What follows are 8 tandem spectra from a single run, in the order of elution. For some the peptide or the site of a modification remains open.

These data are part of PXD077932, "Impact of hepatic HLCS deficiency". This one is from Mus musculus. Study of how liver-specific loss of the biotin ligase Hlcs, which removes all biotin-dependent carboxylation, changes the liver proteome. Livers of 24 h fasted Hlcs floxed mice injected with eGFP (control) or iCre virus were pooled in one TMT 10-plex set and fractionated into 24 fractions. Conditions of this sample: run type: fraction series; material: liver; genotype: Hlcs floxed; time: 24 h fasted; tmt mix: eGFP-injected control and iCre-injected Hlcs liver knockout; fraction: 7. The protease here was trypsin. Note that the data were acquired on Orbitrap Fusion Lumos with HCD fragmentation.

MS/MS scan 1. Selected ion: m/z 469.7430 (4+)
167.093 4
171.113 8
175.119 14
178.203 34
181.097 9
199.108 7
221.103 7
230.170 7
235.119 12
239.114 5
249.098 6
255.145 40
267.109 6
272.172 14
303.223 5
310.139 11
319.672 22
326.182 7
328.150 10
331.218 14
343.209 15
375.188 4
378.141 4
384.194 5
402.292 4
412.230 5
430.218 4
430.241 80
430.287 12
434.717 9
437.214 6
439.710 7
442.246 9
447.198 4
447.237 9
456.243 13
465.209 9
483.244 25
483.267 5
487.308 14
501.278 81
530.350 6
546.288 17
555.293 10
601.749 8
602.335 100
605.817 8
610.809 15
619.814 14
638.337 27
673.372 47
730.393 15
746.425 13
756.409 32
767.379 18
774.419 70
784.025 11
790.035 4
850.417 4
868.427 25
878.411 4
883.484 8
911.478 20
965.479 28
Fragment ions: 175.119 (y1 +R); 272.172 (y2 +P); 343.209 (y3 +A); 430.241 (y4 +S); 501.278 (y5 +A); 638.337 (y6 +H); 319.672 (y6^2); 767.379 (y7 +E); 384.194 (y7^2); 868.427 (y8 +T); 434.717 (y8^2); 965.479 (y9 +P); 483.244 (y9^2); 331.218 (b1 +[TMT6plex]-T); 430.287 (b2 +V); 487.308 (b3 +G); 602.335 (b4 +D); 673.372 (b5 +A); 774.419 (b6 +T); 911.478 (b7 +H); 456.243 (b7^2); 555.293 (b9^2 +PT); 619.814 (b10^2 +E); 255.145 (y2-NH3); 326.182 (y3-NH3); 412.230 (y4-H2O); 483.267 (y5-H2O); 375.188 (y7-H2O^2); 850.417 (y8-H2O); 756.409 (b6-H2O); 447.237 (b7-H2O^2); 546.288 (b9-H2O^2); 610.809 (b10-H2O^2); 303.223 (a1); 402.292 (a2); 746.425 (a6); 883.484 (a7); 171.113 (internal PT-CO); 181.097 (internal PT-H2O); 199.108 (internal PT); 221.103 (internal TH-H2O); 235.119 (internal HP); 239.114 (internal TH); 249.098 (internal EH-H2O); 267.109 (internal EH); 310.139 (internal PTE-H2O); 328.150 (internal PTE); 437.214 (internal THPT); 465.209 (internal HPTE); 230.170 (whole tag)
Candidate sequences: {"[TMT6plex]-TVGDATHPTEHASAPR": 0.99}
Precursor error: -0.5 ppm
Source protein: Golgin subfamily A member 5 (Golga5, Q9QYE6)
Precursor neutral mass: 1874.943 Da
Residues whose order the peaks leave open: none

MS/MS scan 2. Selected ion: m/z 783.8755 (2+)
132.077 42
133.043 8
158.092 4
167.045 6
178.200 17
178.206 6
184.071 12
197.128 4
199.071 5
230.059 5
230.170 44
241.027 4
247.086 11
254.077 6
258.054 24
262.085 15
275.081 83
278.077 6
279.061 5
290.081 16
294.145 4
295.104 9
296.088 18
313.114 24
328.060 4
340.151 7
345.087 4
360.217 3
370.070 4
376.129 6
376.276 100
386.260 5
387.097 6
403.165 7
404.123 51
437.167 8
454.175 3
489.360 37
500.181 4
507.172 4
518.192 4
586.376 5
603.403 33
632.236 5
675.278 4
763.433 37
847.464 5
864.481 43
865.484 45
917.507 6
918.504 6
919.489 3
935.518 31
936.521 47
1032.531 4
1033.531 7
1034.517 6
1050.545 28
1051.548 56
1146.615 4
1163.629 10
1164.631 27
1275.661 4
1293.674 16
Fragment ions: 376.276 (y1 +K[TMT6plex]); 489.360 (y2 +I); 603.403 (y3 +N); 763.433 (y4 +C[Carbamidomethyl]); 864.481 (y5 +T); 935.518 (y6 +A); 1050.545 (y7 +D); 1163.629 (y8 +L); 275.081 (b2 +NC[Carbamidomethyl]); 404.123 (b3 +E); 632.236 (b5 +LD); 586.376 (y3-NH3); 917.507 (y6-H2O); 1032.531 (y7-H2O); 258.054 (b2-NH3); 387.097 (b3-NH3); 500.181 (b4-NH3); 247.086 (a2); 376.129 (a3); 262.085 (internal TC[Carbamidomethyl]); 290.081 (internal C[Carbamidomethyl]E); 403.165 (internal C[Carbamidomethyl]EL); 518.192 (internal C[Carbamidomethyl]ELD); 133.043 (immonium C(cam)); 230.170 (whole tag); 865.484 (y5 iso1); 918.504 (y6-H2O iso1)
Candidate sequences: {"NC[Carbamidomethyl]ELDATC[Carbamidomethyl]NIK[TMT6plex]": 0.99}
Precursor error: -1.0 ppm
Source protein: Coagulation factor IX (F9, P16294)
Precursor neutral mass: 1565.736 Da
Residues whose order the peaks leave open: N1-C2

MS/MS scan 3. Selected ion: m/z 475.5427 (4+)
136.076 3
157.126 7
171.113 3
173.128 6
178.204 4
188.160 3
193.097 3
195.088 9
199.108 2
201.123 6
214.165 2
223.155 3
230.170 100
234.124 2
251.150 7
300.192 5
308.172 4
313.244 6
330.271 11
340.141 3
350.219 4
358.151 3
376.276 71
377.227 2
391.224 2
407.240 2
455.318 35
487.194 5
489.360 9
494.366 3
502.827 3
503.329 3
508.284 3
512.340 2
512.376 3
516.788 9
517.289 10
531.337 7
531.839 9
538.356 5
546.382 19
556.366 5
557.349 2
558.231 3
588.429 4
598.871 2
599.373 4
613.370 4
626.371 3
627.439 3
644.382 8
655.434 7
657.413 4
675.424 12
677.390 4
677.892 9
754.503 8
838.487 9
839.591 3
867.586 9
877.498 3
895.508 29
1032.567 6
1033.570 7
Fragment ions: 376.276 (y1 +K[TMT6plex]); 546.382 (y3 +AV); 675.424 (y4 +E); 838.487 (y5 +Y); 895.508 (y6 +G); 1032.567 (y7 +H); 516.788 (y7^2); 455.318 (b2 +K[TMT6plex]P); 556.366 (b3 +T); 655.434 (b4 +V); 754.503 (b5 +V); 867.586 (b6 +L); 502.827 (b7^2 +H); 531.337 (b8^2 +G); 677.390 (b10^2 +YE); 657.413 (y4-H2O); 877.498 (y6-H2O); 538.356 (b3-H2O); 330.271 (a1); 627.439 (a4); 839.591 (a6); 171.113 (internal AV); 173.128 (internal TV-CO); 195.088 (internal HG); 199.108 (internal PT); 201.123 (internal TV); 223.155 (internal LH-CO); 251.150 (internal LH); 300.192 (internal TVV); 308.172 (internal LHG); 350.219 (internal VLH); 358.151 (internal HGY); 407.240 (internal VLHG); 487.194 (internal HGYE); 136.076 (immonium Y); 230.170 (whole tag); 517.289 (y7^2 iso1); 531.839 (b8^2 iso1); 1033.570 (y7 iso1)
Candidate sequences: {"K[TMT6plex]PTVVLHGYEAVK[TMT6plex]": 0.95}
Precursor error: +1.1 ppm
Precursor neutral mass: 1898.142 Da
Residues whose order the peaks leave open: K1-P2, A11-V12

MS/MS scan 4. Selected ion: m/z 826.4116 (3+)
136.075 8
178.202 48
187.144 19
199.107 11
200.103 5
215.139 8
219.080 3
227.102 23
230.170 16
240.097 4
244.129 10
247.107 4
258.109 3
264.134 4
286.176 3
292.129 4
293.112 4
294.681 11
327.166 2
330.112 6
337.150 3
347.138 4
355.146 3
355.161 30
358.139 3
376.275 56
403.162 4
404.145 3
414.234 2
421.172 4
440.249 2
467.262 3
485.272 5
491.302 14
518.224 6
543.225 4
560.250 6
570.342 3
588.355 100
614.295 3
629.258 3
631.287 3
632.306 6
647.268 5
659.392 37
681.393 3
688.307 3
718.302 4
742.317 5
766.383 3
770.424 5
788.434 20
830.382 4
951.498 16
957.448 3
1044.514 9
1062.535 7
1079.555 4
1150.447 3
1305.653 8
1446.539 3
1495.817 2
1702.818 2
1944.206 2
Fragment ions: 376.275 (y1 +K[TMT6plex]); 491.302 (y2 +D); 588.355 (y3 +P); 294.681 (y3^2); 659.392 (y4 +A); 788.434 (y5 +E); 951.498 (y6 +Y); 1079.555 (y7 +Q); 1305.653 (y9 +PE); 215.139 (b2 +TL); 286.176 (b3 +A); 414.234 (b4 +Q); 485.272 (b5 +A); 632.306 (b6 +M[Oxidation]); 1044.514 (b10); 570.342 (y3-H2O); 770.424 (y5-H2O); 1062.535 (y7-NH3); 467.262 (b5-H2O); 614.295 (b6-H2O); 681.393 (b7-CH4SO); 187.144 (a2); 199.107 (internal PE-CO); 200.103 (internal AQ); 219.080 (internal AM[Oxidation]); 227.102 (internal PE); 240.097 (internal EQ-H2O); 258.109 (internal EQ); 264.134 (internal QY-CO); 292.129 (internal QY); 293.112 (internal YE); 337.150 (internal QPE-H2O); 347.138 (internal QAM[Oxidation]); 355.161 (internal QPE); 403.162 (internal EQY-H2O); 421.172 (internal EQY); 518.224 (internal PEQY); 647.268 (internal PEQYE); 718.302 (internal PEQYEA); 136.075 (immonium Y); 230.170 (whole tag)
Candidate sequences: {"TLAQAM[Oxidation]LNNAQPEQYEAPDK[TMT6plex]": 0.99}
Precursor error: +0.9 ppm
Source protein: Transportin-1 (Tnpo1, Q8BFY9)
Precursor neutral mass: 2476.213 Da
Residues whose order the peaks leave open: T1-L2, L7-A10, P12-E13

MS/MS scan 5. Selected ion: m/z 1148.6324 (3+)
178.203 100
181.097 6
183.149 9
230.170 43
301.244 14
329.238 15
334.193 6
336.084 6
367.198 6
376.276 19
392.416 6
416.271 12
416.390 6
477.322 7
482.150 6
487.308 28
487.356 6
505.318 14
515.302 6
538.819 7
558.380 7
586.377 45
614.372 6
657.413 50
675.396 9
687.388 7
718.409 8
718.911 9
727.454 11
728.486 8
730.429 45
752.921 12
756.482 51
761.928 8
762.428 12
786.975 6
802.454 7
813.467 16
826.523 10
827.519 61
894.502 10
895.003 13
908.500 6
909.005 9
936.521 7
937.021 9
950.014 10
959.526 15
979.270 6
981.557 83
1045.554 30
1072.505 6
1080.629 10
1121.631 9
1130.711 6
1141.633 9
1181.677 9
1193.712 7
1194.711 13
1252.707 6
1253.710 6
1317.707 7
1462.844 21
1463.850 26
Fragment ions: 376.276 (y1 +K[TMT6plex]); 505.318 (y2 +E); 730.429 (y4 +PQ); 1045.554 (y7 +PAM[Oxidation]); 329.238 (b1 +[TMT6plex]-V); 416.271 (b2 +S); 487.308 (b3 +A); 586.377 (b4 +V); 657.413 (b5 +A); 756.482 (b6 +V); 827.519 (b7 +A); 718.409 (b13^2); 761.928 (b14^2 +S); 908.500 (b17^2 +VGH); 813.467 (y5-CH4SO); 981.557 (y7-CH4SO); 1080.629 (y8-CH4SO); 1181.677 (y9-CH4SO); 1252.707 (y10-CH4SO); 1462.844 (y12-CH4SO); 1193.712 (b11-H2O); 752.921 (b14-H2O^2); 802.454 (b15-H2O^2); 950.014 (b18-H2O^2); 301.244 (a1); 558.380 (a4); 728.486 (a6); 230.170 (whole tag); 718.911 (b13^2 iso1); 762.428 (b14^2 iso1); 909.005 (b17^2 iso1); 1194.711 (b11-H2O iso1); 1253.710 (y10-CH4SO iso1); 1463.850 (y12-CH4SO iso1)
Candidate sequences: {"[TMT6plex]-VSAVAVAPTSVHSSVGHTPIATVPAM[Oxidation]PQEK[TMT6plex] at M+1": 0.85, "something unlisted": 0.15}
Source protein: Ribosome-binding protein 1 (Rrbp1, Q99PL5)
Precursor neutral mass: 3442.875 Da (M+1 peak)
Residues whose order the peaks leave open: P8-S13, V15-H17, T18-V23, P24-M26, P27-Q28

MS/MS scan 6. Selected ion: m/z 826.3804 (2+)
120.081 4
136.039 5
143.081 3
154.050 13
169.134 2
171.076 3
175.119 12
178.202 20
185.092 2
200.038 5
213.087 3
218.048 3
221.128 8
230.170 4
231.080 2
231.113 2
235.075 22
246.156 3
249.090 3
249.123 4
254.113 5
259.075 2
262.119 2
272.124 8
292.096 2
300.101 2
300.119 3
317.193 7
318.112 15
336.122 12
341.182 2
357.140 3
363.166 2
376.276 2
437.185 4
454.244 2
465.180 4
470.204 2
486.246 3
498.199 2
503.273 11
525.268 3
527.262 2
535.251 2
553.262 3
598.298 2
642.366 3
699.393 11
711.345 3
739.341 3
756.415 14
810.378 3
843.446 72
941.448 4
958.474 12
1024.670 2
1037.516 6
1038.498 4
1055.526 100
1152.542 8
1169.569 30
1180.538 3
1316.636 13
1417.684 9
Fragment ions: 175.119 (y1 +R); 246.156 (y2 +A); 317.193 (y3 +A); 503.273 (y4 +W); 699.393 (y6 +PV); 756.415 (y7 +G); 843.446 (y8 +S); 958.474 (y9 +D); 1055.526 (y10 +P); 1169.569 (y11 +N); 1316.636 (y12 +F); 1417.684 (y13 +T); 235.075 (b2 +SM[Oxidation]); 336.122 (b3 +T); 486.246 (y4-NH3); 941.448 (y9-NH3); 1037.516 (y10-H2O); 1038.498 (y10-NH3); 1152.542 (y11-NH3); 171.076 (b2-CH4SO); 272.124 (b3-CH4SO); 318.112 (b3-H2O); 465.180 (b4-H2O); 143.081 (internal AA); 185.092 (internal PD-CO); 213.087 (internal PD); 221.128 (internal TF-CO); 231.080 (internal M[Oxidation]T-H2O); 231.113 (internal TF-H2O); 249.090 (internal M[Oxidation]T); 249.123 (internal TF); 262.119 (internal FN); 300.119 (internal PDS); 341.182 (internal SGPV); 357.140 (internal PDSG); 363.166 (internal TFN); 454.244 (internal PVWA); 553.262 (internal PDSGPV); 120.081 (immonium F)
Candidate sequences: {"SM[Oxidation]TFNPDSGPVWAAR": 0.99}
Precursor error: +0.1 ppm
Precursor neutral mass: 1650.746 Da
Residues whose order the peaks leave open: S1-M2, P10-V11

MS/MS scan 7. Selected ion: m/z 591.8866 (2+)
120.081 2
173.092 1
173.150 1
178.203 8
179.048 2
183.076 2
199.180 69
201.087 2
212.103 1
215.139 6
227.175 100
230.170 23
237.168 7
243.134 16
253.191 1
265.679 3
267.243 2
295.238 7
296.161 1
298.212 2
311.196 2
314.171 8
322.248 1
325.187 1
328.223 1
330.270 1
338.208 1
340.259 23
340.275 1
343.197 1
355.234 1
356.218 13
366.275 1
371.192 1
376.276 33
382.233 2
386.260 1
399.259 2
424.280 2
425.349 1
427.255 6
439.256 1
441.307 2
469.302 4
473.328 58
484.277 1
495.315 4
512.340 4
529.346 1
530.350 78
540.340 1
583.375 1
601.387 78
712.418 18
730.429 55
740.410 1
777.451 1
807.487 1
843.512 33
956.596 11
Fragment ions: 376.276 (y1 +K[TMT6plex]); 473.328 (y2 +P); 530.350 (y3 +G); 601.387 (y4 +A); 730.429 (y5 +E); 843.512 (y6 +L); 956.596 (y7 +L); 227.175 (b2 +IL); 340.259 (b3 +L); 512.340 (y3-H2O); 712.418 (y5-H2O); 322.248 (b3-H2O); 199.180 (a2); 583.375 (parent-NH3^2); 173.092 (internal EA-CO); 183.076 (internal EA-H2O); 201.087 (internal EA); 215.139 (internal LE-CO); 243.134 (internal LE); 296.161 (internal LEA-H2O); 314.171 (internal LEA); 338.208 (internal LLE-H2O); 356.218 (internal LLE); 371.192 (internal LEAG); 427.255 (internal LLEA); 469.302 (internal LLLE); 230.170 (whole tag)
Candidate sequences: {"ILLLEAGPK[TMT6plex]": 0.99}
Precursor error: -0.0 ppm
Source protein: Ubiquinone biosynthesis monooxygenase COQ6, mitochondrial (Coq6, Q8R1S0)
Precursor neutral mass: 1181.759 Da
Residues whose order the peaks leave open: none

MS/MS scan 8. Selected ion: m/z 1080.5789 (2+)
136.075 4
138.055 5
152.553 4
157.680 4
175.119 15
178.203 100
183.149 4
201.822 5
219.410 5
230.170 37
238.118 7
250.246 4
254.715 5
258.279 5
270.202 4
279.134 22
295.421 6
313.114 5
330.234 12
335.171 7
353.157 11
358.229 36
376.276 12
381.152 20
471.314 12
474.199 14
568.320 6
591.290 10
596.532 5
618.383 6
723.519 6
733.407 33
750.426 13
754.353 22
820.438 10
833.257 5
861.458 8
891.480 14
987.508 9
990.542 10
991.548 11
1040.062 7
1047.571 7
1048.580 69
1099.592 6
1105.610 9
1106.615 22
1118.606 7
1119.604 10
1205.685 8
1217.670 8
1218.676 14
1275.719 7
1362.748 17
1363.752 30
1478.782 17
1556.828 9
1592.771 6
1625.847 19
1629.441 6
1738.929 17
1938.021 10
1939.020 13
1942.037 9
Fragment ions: 175.119 (y1 +R); 358.229 (b1 +[TMT6plex]-Q); 471.314 (b2 +L); 618.383 (b3 +F); 733.407 (b4 +D); 820.438 (b5 +S); 891.480 (b6 +A); 990.542 (b7 +V); 1047.571 (b8 +G); 1118.606 (b9 +A); 1217.670 (b10 +V); 750.426 (y7-CH4SO); 1105.610 (y11-CH4SO); 1275.719 (y13-CH4SO); 1362.748 (y14-CH4SO); 330.234 (a1); 230.170 (whole tag); 991.548 (b7 iso1); 1048.580 (b8 iso1); 1106.615 (y11-CH4SO iso1); 1119.604 (b9 iso1); 1218.676 (b10 iso1); 1363.752 (y14-CH4SO iso1)
Candidate sequences: {"[TMT6plex]-QLFDSAVGAVQPGPM[Oxidation]LQR at M+1": 0.75, "[TMT6plex]-QLFDSAVGAVQP[Oxidation]GPMLQR at M+1": 0.20}
Localization is not certain.
Source protein: Glycerate kinase (Glyctk, Q8QZY2)
Precursor neutral mass: 2159.143 Da (M+1 peak)